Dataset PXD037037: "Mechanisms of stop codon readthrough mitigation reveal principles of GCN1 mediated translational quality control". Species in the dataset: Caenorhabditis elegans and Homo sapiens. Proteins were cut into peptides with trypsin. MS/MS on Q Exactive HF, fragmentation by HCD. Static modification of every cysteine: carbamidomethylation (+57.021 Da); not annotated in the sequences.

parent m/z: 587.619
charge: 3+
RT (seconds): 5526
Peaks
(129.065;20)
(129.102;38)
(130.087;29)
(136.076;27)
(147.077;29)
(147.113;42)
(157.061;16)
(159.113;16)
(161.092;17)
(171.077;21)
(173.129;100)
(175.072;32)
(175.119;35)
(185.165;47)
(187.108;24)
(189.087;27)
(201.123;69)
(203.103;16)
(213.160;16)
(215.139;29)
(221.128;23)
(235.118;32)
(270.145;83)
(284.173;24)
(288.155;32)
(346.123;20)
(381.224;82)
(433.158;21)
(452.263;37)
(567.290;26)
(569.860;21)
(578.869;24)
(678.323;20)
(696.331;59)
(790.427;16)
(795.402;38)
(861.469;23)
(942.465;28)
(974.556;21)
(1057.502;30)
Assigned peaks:
129.102: y1-H2O
130.087: y1-NH3
147.077: a2
147.113: y1
157.061: b2-H2O
159.113: VS-CO internal
161.092: ST-CO internal
171.077: ST-H2O internal
173.129: SI-CO internal
175.072: b2
185.165: IV-CO internal
187.108: VS internal
189.087: ST internal
201.123: SI internal
213.160: IV internal
235.118: PH internal
270.145: b3-H2O
284.173: y2
288.155: b3
346.123: TED internal
381.224: y3
433.158: STED internal
452.263: y4
567.290: y5
678.323: y6-H2O
696.331: y6
795.402: y7
942.465: y8
1057.502: y9
Likeliest peptide: SSIVSTEDFVEDAPHK [99%]
Calculated mass: 1759.8265 Da
Species: Caenorhabditis elegans
Observed mass: 1759.835 Da
Stretches of unproven order: V4-E7